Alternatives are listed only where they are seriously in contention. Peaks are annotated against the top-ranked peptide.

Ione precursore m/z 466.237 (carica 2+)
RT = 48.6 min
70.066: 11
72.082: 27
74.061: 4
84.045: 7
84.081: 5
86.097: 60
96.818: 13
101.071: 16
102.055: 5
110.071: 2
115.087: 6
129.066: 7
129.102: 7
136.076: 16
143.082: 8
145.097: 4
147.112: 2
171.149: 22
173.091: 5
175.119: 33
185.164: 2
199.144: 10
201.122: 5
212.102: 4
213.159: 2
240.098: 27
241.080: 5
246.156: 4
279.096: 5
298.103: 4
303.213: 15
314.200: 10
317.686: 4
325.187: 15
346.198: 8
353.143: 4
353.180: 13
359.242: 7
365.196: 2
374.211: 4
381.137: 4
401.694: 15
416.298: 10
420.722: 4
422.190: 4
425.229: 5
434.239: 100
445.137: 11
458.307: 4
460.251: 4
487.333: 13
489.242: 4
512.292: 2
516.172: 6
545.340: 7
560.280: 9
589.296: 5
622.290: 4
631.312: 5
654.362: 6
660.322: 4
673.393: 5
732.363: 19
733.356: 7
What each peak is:
- y_1 +R, 175.119
- y_2 +K, 303.213
- y_3 +L, 416.298
- y_4 +A, 487.333
- y_5 2+ +M[Oxidation], 317.686
- y_6 2+ +G, 346.198
- b_2 +[Gln->pyro-Glu]-QE, 241.080
- b_3 +G, 298.103
- b_4 +M[Oxidation], 445.137
- b_5 +A, 516.172
- y_6-CH4SO 2+, 314.200
- b_4-CH4SO, 381.137
- a_1, 84.045
- precursor-CH4SO 2+, 434.239
- immonium K-NH3, 84.081
- immonium L/I, 86.097
- immonium Q, 101.071
- immonium E, 102.055
Suggested sequence: [Gln->pyro-Glu]-QEGM[Oxidation]ALKR
Probability correct: 99%
Modified residues: cyclisation to pyroglutamate on the N-terminus and oxidation on M4
Calculated mass: 930.4593 Da
Explained intensity: 47%
Measured neutral mass: 930.459 Da
Residues whose order the peaks leave open: Q1-E2

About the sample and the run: Protease for the digest: trypsin. Fragmentation by HCD; spectra measured on Q Exactive.